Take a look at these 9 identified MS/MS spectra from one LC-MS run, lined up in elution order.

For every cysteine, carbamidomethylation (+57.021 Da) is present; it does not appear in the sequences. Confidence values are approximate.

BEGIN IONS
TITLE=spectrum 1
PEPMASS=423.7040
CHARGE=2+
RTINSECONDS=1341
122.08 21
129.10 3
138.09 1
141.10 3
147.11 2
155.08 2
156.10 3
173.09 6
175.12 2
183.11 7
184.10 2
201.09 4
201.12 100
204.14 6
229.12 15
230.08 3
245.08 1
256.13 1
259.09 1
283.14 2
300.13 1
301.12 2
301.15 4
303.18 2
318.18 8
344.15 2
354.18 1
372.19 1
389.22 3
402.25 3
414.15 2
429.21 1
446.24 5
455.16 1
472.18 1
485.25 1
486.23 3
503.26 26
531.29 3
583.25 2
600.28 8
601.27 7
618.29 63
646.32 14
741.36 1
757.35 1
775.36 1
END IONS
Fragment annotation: 147.11 is y1 +K, 204.14 is y2 +G, 318.18 is y3 +N, 389.22 is y4 +A, 446.24 is y5 +G, 503.26 is y6 +G, 618.29 is y7 +D, 229.12 is b2 +DL, 344.15 is b3 +D, 129.10 is y1-H2O, 301.15 is y3-NH3, 372.19 is y4-NH3, 429.21 is y5-NH3, 486.23 is y6-NH3, 600.28 is y7-H2O, 601.27 is y7-NH3, 201.12 is a2, 230.08 is internal DGG, 300.13 is internal GGAN, 301.12 is internal DGGA
Best match: DLDGGANGK, very strong
Precursor error: +6.5 ppm; Precursor neutral mass: 845.393 Da

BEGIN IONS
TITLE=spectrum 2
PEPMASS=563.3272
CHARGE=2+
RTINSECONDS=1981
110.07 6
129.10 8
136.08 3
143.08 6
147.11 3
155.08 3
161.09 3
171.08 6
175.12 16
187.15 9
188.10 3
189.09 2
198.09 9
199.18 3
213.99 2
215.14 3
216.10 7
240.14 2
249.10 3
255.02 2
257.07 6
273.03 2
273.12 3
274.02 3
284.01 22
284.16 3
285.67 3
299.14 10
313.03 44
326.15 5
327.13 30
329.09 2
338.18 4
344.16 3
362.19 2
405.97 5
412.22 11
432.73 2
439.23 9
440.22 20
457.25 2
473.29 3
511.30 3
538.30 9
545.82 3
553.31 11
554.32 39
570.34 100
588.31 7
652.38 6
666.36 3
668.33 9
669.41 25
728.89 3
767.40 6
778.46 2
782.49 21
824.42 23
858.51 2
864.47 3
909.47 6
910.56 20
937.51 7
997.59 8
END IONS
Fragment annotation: 175.12 is y1 +R, 473.29 is y5, 570.34 is y6 +P, 285.67 is y6 2+, 669.41 is y7 +V, 782.49 is y8 +L, 910.56 is y10 +GA, 997.59 is y11 +S, 216.10 is b2 +QS, 273.12 is b3 +G, 344.16 is b4 +A, 457.25 is b5 +L, 553.31 is y6-NH3, 652.38 is y7-NH3, 198.09 is b2-H2O, 326.15 is b4-H2O, 327.13 is b4-NH3, 439.23 is b5-H2O, 440.22 is b5-NH3, 538.30 is b6-H2O, 188.10 is a2, 554.32 is precursor-H2O 2+, 143.08 is internal AA, 240.14 is internal PAA
Best match: QSGALVPAAGVR, very strong
Precursor error: +8.6 ppm; Precursor neutral mass: 1124.640 Da

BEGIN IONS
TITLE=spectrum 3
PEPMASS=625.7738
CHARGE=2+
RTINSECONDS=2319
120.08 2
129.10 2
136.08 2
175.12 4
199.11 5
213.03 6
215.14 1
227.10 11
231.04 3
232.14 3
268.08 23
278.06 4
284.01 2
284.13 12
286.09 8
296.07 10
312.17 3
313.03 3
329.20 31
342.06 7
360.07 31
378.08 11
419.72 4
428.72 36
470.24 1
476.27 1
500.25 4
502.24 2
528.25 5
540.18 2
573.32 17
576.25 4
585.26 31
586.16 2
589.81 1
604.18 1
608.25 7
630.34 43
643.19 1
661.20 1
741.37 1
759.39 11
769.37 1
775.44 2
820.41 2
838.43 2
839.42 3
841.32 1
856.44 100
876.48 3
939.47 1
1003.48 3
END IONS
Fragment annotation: 175.12 is y1 +R, 232.14 is y2 +G, 329.20 is y3 +P, 476.27 is y4 +F, 573.32 is y5 +P, 630.34 is y6 +G, 759.39 is y7 +E, 856.44 is y8 +P, 428.72 is y8 2+, 1003.48 is y9 +M(+15.99), 502.24 is y9 2+, 312.17 is y3-NH3, 741.37 is y7-H2O, 838.43 is y8-H2O, 839.42 is y8-NH3, 419.72 is y8-H2O 2+, 939.47 is y9-CH4SO, 470.24 is y9-CH4SO 2+, 199.11 is internal PE-CO, 227.10 is internal PE, 284.13 is internal PEG, 528.25 is internal PEGPF, 120.08 is F immonium
Best match: CSM(+15.99)PEGPFPGR, very strong
Precursor error: +8.8 ppm; Precursor neutral mass: 1249.533 Da

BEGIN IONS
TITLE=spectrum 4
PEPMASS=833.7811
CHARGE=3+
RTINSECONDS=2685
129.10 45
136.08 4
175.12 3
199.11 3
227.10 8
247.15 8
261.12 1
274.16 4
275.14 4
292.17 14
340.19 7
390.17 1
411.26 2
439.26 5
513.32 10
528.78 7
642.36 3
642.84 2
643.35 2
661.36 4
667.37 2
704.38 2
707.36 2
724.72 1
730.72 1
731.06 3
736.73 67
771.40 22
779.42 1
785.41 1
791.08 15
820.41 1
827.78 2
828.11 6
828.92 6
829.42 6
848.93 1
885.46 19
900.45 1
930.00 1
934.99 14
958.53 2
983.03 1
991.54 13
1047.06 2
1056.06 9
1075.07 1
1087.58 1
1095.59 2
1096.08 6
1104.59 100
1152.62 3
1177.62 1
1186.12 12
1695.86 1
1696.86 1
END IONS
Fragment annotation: 175.12 is y1 +R, 513.32 is y4 +PQL, 642.36 is y5 +E, 771.40 is y6 +E, 900.45 is y7 +E, 528.78 is y8 2+ +R, 642.84 is y10 2+ +LD, 707.36 is y11 2+ +E, 828.92 is y13 2+ +DK, 885.46 is y14 2+ +L, 934.99 is y15 2+ +V, 991.54 is y16 2+ +L, 1056.06 is y17 2+ +E, 704.38 is y17 3+, 1104.59 is y18 2+ +P, 736.73 is y18 3+, 1186.12 is y19 2+ +Y, 791.08 is y19 3+, 292.17 is b2 +KY, 958.53 is b8, 820.41 is y13-NH3 2+, 983.03 is y16-NH3 2+, 1047.06 is y17-H2O 2+, 1095.59 is y18-H2O 2+, 1096.08 is y18-NH3 2+, 1177.62 is y19-NH3 2+, 274.16 is b2-H2O, 275.14 is b2-NH3, 827.78 is precursor-H2O 3+, 828.11 is precursor-NH3 3+, 199.11 is internal PE-CO, 227.10 is internal PE, 261.12 is internal YP, 340.19 is internal PEL, 390.17 is internal YPE, 439.26 is internal PELV, 667.37 is internal PELVLD, 136.08 is Y immonium, 829.42 is y13 2+ M+1
Best match: KYPELVLDKELDREEEPQLR, very strong
Precursor error: +7.9 ppm; Precursor neutral mass: 2498.321 Da

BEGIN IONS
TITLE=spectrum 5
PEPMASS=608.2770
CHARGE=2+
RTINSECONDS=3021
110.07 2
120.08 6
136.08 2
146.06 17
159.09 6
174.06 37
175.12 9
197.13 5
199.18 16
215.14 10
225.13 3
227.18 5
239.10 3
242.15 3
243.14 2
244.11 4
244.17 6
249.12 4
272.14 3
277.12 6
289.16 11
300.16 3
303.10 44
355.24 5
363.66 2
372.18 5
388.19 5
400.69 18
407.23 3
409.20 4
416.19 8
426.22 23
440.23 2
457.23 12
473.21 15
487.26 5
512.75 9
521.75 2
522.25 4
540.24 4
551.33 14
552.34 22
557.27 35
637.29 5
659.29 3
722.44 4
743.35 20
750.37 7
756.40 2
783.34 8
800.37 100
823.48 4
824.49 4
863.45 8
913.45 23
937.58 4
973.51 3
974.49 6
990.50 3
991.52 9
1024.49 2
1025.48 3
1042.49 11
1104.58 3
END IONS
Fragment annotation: 175.12 is y1 +R, 289.16 is y2 +N, 426.22 is y3 +H, 557.27 is y4 +M, 743.35 is y5 +W, 372.18 is y5 2+, 800.37 is y6 +G, 400.69 is y6 2+, 913.45 is y7 +I, 457.23 is y7 2+, 1042.49 is y8 +E, 521.75 is y8 2+, 174.06 is b1 +(+42.01)-M, 303.10 is b2 +E, 416.19 is b3 +I, 473.21 is b4 +G, 659.29 is b5 +W, 272.14 is y2-NH3, 409.20 is y3-NH3, 540.24 is y4-NH3, 363.66 is y5-NH3 2+, 783.34 is y6-NH3, 1024.49 is y8-H2O, 512.75 is y8-H2O 2+, 146.06 is a1, 388.19 is a3, 215.14 is internal EI-CO, 225.13 is internal EI-H2O, 243.14 is internal EI, 244.11 is internal GW, 300.16 is internal EIG, 110.07 is H immonium, 159.09 is W immonium, 1025.48 is y8-H2O M+1
Best match: (+42.01)-MEIGWMHNR, very strong
Precursor error: +5.7 ppm; Precursor neutral mass: 1214.539 Da

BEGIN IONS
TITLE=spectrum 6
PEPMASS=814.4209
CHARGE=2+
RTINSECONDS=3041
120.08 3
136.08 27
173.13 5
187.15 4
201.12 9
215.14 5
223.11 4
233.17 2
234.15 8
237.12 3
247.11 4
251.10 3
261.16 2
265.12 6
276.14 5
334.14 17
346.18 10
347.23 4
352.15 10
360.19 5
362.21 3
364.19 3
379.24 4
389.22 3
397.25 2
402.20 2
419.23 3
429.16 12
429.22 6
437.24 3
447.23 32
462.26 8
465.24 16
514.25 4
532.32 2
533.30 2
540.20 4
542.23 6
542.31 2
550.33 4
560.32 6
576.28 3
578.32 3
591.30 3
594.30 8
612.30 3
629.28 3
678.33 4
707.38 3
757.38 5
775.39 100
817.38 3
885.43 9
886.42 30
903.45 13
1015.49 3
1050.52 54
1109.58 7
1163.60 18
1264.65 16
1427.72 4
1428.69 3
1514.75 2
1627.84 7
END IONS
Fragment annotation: 234.15 is y2 +SK, 347.23 is y3 +I, 462.26 is y4 +D, 591.30 is y5 +E, 678.33 is y6 +S, 775.39 is y7 +P, 903.45 is y8 +Q, 1050.52 is y9 +F, 1163.60 is y10 +L, 1264.65 is y11 +T, 1427.72 is y12 +Y, 1514.75 is y13 +S, 201.12 is b2 +IS, 364.19 is b3 +Y, 465.24 is b4 +T, 578.32 is b5 +L, 757.38 is y7-H2O, 885.43 is y8-H2O, 886.42 is y8-NH3, 346.18 is b3-H2O, 447.23 is b4-H2O, 560.32 is b5-H2O, 707.38 is b6-H2O, 173.13 is a2, 437.24 is a4, 550.33 is a5, 1627.84 is precursor, 187.15 is internal TL-CO, 215.14 is internal TL, 223.11 is internal SY-CO, 233.17 is internal LF-CO, 237.12 is internal YT-CO, 247.11 is internal YT-H2O, 251.10 is internal SY, 261.16 is internal LF, 265.12 is internal YT, 276.14 is internal FQ, 334.14 is internal SYT-H2O, 352.15 is internal SYT, 362.21 is internal TLF, 389.22 is internal LFQ, 429.16 is internal PSED, 629.28 is internal PSEDIS, 120.08 is F immonium, 136.08 is Y immonium
Best match: ISYTLFQPSEDISK, very strong
Precursor error: +8.1 ppm; Precursor neutral mass: 1626.827 Da

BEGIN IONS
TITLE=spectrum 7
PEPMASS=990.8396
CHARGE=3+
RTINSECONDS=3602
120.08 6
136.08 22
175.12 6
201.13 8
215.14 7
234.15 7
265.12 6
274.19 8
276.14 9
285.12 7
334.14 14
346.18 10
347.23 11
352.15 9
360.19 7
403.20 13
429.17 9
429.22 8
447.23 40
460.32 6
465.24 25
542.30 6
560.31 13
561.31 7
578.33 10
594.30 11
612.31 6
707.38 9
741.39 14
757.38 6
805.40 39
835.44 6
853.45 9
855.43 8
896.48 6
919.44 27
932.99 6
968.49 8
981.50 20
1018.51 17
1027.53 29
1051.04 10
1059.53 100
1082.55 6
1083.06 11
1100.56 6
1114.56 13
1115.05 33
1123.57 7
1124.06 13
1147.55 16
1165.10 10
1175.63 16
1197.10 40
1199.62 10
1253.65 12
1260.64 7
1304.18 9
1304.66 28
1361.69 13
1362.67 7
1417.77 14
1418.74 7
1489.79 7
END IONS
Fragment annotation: 175.12 is y1 +R, 274.19 is y2 +V, 561.31 is y5 +TGE, 805.40 is y7 +PM(+15.99), 403.20 is y7 2+, 919.44 is y8 +N, 1018.51 is y9 +V, 1147.55 is y10 +E, 1260.64 is y11 +L, 1361.69 is y12 +T, 1489.79 is y13 +K, 1059.53 is y19 2+, 1123.57 is y20 2+ +Q, 1197.10 is y21 2+ +F, 1253.65 is y22 2+ +L, 1304.18 is y23 2+ +T, 201.13 is b2 +IS, 465.24 is b4 +YT, 578.33 is b5 +L, 853.45 is b7 +FQ, 741.39 is y7-CH4SO, 1027.53 is y19-CH4SO 2+, 1114.56 is y20-H2O 2+, 1115.05 is y20-NH3 2+, 1165.10 is y21-CH4SO 2+, 346.18 is b3-H2O, 447.23 is b4-H2O, 560.31 is b5-H2O, 707.38 is b6-H2O, 835.44 is b7-H2O, 968.49 is b17-NH3 2+, 215.14 is internal TL, 265.12 is internal YT, 276.14 is internal FQ, 334.14 is internal SYT-H2O, 352.15 is internal SYT, 429.17 is internal PSED, 120.08 is F immonium, 136.08 is Y immonium
Best match: ISYTLFQPSEDISKTLEVNPM(+15.99)TGEVR, very strong
Precursor error: +9.3 ppm; Precursor neutral mass: 2969.497 Da

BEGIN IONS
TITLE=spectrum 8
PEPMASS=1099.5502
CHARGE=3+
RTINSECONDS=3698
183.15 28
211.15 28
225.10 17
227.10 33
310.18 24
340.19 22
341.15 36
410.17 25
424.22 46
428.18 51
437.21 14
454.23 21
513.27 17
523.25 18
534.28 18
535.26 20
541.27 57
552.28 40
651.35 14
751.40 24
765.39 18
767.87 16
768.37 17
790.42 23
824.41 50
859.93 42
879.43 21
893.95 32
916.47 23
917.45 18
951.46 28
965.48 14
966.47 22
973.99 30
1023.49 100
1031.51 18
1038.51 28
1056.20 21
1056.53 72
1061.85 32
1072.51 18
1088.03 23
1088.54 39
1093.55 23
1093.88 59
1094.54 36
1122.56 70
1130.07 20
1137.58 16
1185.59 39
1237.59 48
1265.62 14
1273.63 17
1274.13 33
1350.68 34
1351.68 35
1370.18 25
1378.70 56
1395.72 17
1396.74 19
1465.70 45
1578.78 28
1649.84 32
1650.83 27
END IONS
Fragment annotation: 310.18 is y2 +YK, 424.22 is y3 +N, 552.28 is y4 +Q, 651.35 is y5 +V, 765.39 is y6 +N, 879.43 is y7 +N, 966.47 is y8 +S, 1023.49 is y9 +G, 1122.56 is y10 +V, 1237.59 is y11 +D, 1350.68 is y12 +L, 1465.70 is y13 +D, 1578.78 is y14 +L, 1649.84 is y15 +A, 893.95 is y16 2+ +H, 951.46 is y17 2+ +N(+0.98), 1056.53 is y19 2+ +PL, 1130.07 is y20 2+ +F, 1273.63 is y23 2+ +GTE, 1378.70 is y25 2+ +PL, 1061.85 is y29 3+, 211.15 is b2 +IP, 340.19 is b3 +E, 454.23 is b4 +N, 541.27 is b5 +S, 751.40 is b7 +PL, 1038.51 is b10 +GTE, 1185.59 is b11 +F, 1395.72 is b13 +PL, 824.41 is b15 2+ +N(+0.98)H, 859.93 is b16 2+ +A, 916.47 is b17 2+ +L, 973.99 is b18 2+ +D, 1137.58 is b21 2+ +LDV, 535.26 is y4-NH3, 1370.18 is y25-NH3 2+, 523.25 is b5-H2O, 790.42 is b8-H2O, 1265.62 is b12-NH3, 965.48 is b18-NH3 2+, 183.15 is a2, 513.27 is a5, 1093.55 is precursor-H2O 3+, 1093.88 is precursor-NH3 3+, 227.10 is internal PE, 341.15 is internal PEN, 428.18 is internal PENS, 1274.13 is y23 2+ M+1, 1351.68 is y12 M+1, 1396.74 is b13 M+1
Best match: IPENSPLGTEFPLN(+0.98)HALDLDVGSNNVQNYK, strong
Precursor error: +8.8 ppm; Precursor neutral mass: 3295.629 Da

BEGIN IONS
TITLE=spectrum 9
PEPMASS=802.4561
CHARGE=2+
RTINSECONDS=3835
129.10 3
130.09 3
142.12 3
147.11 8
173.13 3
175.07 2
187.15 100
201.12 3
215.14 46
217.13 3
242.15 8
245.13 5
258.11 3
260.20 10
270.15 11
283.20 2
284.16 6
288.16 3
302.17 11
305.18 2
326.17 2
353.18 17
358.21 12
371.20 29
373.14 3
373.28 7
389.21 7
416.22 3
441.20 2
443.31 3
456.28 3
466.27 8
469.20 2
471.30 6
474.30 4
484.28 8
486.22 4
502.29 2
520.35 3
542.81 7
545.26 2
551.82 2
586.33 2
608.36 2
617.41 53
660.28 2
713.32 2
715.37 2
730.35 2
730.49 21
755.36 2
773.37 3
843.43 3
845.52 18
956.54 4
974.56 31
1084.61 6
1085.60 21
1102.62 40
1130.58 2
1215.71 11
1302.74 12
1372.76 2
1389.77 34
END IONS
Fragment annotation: 147.11 is y1 +K, 260.20 is y2 +L, 373.28 is y3 +L, 520.35 is y4 +F, 617.41 is y5 +P, 730.49 is y6 +L, 845.52 is y7 +D, 974.56 is y8 +E, 1102.62 is y9 +Q, 551.82 is y9 2+, 1215.71 is y10 +I, 608.36 is y10 2+, 1302.74 is y11 +S, 1389.77 is y12 +S, 215.14 is b2 +TI, 302.17 is b3 +S, 389.21 is b4 +S, 502.29 is b5 +I, 129.10 is y1-H2O, 130.09 is y1-NH3, 1084.61 is y9-H2O, 1085.60 is y9-NH3, 542.81 is y9-H2O 2+, 284.16 is b3-H2O, 371.20 is b4-H2O, 484.28 is b5-H2O, 187.15 is a2, 474.30 is a5, 173.13 is internal IS-CO, 175.07 is internal SS, 201.12 is internal IS, 217.13 is internal PF-CO, 242.15 is internal IQ, 245.13 is internal PF, 258.11 is internal QE, 270.15 is internal ISS-H2O, 288.16 is internal ISS, 326.17 is internal DLP, 358.21 is internal LPF, 373.14 is internal QED, 416.22 is internal SSIQ, 471.30 is internal LPFL, 486.22 is internal IQED
Best match: TISSIQEDLPFLLK, very strong
Precursor error: +6.7 ppm; Precursor neutral mass: 1602.898 Da

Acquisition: The sample analysed here came from Homo sapiens. Proteolysis was carried out with trypsin. Tandem mass spectra were obtained by HCD.